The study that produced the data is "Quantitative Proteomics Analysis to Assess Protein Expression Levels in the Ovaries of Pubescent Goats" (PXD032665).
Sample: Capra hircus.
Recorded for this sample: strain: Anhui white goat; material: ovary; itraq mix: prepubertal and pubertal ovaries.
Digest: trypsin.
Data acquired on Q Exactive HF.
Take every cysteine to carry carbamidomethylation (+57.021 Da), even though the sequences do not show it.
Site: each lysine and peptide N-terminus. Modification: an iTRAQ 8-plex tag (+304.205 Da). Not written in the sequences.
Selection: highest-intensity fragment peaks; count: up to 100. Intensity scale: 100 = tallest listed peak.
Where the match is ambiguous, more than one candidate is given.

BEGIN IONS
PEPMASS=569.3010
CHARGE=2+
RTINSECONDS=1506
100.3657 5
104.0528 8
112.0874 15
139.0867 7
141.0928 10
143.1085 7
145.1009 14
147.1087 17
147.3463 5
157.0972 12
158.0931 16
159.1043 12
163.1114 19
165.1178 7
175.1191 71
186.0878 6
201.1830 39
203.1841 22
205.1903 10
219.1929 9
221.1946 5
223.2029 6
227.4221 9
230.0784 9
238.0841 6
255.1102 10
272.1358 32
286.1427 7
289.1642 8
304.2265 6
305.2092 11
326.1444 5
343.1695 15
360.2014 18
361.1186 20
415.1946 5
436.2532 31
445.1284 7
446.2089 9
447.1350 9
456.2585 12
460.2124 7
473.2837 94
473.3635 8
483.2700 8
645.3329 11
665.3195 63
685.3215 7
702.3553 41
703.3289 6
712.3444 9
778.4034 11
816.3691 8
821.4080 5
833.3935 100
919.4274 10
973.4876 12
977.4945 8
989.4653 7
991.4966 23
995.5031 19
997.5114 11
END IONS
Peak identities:
  104.0528 imm. M
  112.0874 imm. R-NH3
  158.0931 y1-NH3+
  175.1191 y1+
  186.0878 internal AN
  230.0784 internal GGD
  272.1358 y2-NH3+
  286.1427 y5-NH3++
  289.1642 y2+
  343.1695 y3-NH3+
  360.2014 y3+
  436.2532 b1+
  456.2585 y4-NH3+
  473.2837 y4+
  645.3329 y6+
  665.3195 b4+
  685.3215 y7-NH3+
  702.3553 y7+
  778.4034 b5+
Peptide call: MGGDIANR [0.99]
Modified residues: only the fixed ones; Chemical formula: C39[13C]7H80N15[15N]O15S; Calculated mass: 1136.5915 Da; Explained intensity: 46%; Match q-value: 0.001